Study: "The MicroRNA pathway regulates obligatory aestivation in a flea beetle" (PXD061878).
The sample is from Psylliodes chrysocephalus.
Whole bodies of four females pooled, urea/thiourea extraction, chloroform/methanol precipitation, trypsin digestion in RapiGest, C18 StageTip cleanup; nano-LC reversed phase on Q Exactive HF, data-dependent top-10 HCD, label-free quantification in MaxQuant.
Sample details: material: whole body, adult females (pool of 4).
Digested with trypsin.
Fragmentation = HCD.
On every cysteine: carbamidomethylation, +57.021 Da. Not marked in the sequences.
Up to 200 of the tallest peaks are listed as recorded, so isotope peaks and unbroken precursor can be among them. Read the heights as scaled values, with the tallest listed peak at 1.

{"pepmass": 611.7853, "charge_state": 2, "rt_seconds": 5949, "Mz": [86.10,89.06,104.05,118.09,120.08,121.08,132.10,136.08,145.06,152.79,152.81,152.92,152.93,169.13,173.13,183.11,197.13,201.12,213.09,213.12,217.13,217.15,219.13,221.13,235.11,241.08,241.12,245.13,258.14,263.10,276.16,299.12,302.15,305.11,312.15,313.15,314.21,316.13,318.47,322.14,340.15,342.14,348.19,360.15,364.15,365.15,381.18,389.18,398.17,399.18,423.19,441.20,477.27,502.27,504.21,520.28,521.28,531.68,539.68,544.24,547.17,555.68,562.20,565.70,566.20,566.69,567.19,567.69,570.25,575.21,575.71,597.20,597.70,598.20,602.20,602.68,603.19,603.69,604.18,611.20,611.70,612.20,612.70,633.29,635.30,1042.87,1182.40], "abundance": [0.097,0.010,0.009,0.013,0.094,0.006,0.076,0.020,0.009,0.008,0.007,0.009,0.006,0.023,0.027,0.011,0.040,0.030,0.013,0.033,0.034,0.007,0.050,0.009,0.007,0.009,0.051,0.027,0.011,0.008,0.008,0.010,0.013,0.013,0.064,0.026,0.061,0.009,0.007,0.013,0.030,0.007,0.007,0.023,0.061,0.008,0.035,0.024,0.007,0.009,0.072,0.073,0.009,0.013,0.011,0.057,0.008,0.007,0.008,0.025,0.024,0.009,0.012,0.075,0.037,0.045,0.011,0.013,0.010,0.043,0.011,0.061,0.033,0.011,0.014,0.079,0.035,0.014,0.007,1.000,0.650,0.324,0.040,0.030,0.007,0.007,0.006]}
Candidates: {"[-17.0265]-QEVTFDPFGSL": "99%"}
Precursor mass error: +0.6 ppm | Intensity explained: 22% | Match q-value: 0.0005 | Protein: ENTH domain-containing protein (PSYICH_LOCUS865, A0A9P0G6V6) | Taxon: Psylliodes chrysocephalus
Fragment matches: 132.10 = y1+, 219.13 = y2+, 276.16 = y3+, 520.28 = y5+, 635.30 = y6+, 241.08 = b2+, 340.15 = b3+, 441.20 = b4+, 201.12 = y2-H2O+, 258.14 = y3-H2O+, 502.27 = y5-H2O+, 322.14 = b3-H2O+, 423.19 = b4-H2O+, 570.25 = b5-H2O+, 213.09 = a2+, 312.15 = a3+, 302.15 = internal-PFG, 348.19 = internal-VTF, 360.15 = internal-FDP, 364.15 = internal-TFD, 389.18 = internal-PFGS, 86.10 = imm(L/I), 120.08 = imm(F), 121.08 = imm(F) 13C, 313.15 = a3+ 13C, 365.15 = internal-TFD 13C, 521.28 = y5+ 13C